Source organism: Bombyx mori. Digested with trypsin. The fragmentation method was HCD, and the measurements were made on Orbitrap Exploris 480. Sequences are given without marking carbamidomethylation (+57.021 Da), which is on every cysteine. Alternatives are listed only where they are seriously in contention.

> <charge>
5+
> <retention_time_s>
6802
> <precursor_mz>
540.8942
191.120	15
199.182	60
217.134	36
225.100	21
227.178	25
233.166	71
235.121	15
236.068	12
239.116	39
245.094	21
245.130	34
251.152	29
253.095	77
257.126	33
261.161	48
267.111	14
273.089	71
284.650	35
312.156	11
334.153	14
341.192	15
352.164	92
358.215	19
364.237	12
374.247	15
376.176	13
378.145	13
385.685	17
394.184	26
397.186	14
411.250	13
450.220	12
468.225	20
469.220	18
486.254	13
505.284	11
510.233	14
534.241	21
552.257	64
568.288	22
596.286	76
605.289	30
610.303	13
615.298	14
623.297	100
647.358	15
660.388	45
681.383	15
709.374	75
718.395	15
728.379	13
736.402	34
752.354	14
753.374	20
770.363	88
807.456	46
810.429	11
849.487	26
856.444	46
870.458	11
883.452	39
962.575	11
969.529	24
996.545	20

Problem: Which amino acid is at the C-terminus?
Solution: It is histidine (H).

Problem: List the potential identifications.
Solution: VDHPFLFLILHEDKILFAGTHTH
Assignment confidence: near certain, 99%
Alternative assignments: n/a

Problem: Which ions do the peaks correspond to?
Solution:
* 199.182 = int(LI-CO)
* 217.134 = int(PF-CO)
* 225.100 = int(DH-CO)
* 227.178 = int(LI)
* 233.166 = int(FL-CO)
* 235.121 = int(HP)
* 239.116 = y2-H2O
* 245.130 = int(PF)
* 251.152 = int(LH)
* 253.095 = int(DH)
* 257.126 = y2
* 261.161 = int(FL)
* 267.111 = int(HE)
* 312.156 = y6^2
* 334.153 = b3-H2O
* 352.164 = b3
* 358.215 = int(PFL)
* 364.237 = int(ILH)
* 374.247 = int(LFL)
* 376.176 = y3-H2O
* 385.685 = y7^2
* 394.184 = y3
* 397.186 = int(GTHT)
* 505.284 = int(PFLF)
* 510.233 = int(HEDK)
* 534.241 = y5-H2O
* 552.257 = y5
* 596.286 = b5
* 605.289 = y6-H2O
* 623.297 = y6
* 709.374 = b6
* 752.354 = y7-H2O
* 753.374 = y13^2
* 770.363 = y7
* 856.444 = b7
* 883.452 = y8
* 969.529 = b8
* 996.545 = y9

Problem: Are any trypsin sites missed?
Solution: The sequence shows 1: after K14.

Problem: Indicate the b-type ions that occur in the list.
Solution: b3, b5, b6, b7 and b8.

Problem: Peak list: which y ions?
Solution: y2, y3, y5, y6, y7, y8, y9 and y13.

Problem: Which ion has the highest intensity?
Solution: The peak at m/z 623.297 is y6: the last 6 residues (AGTHTH), charge 1+.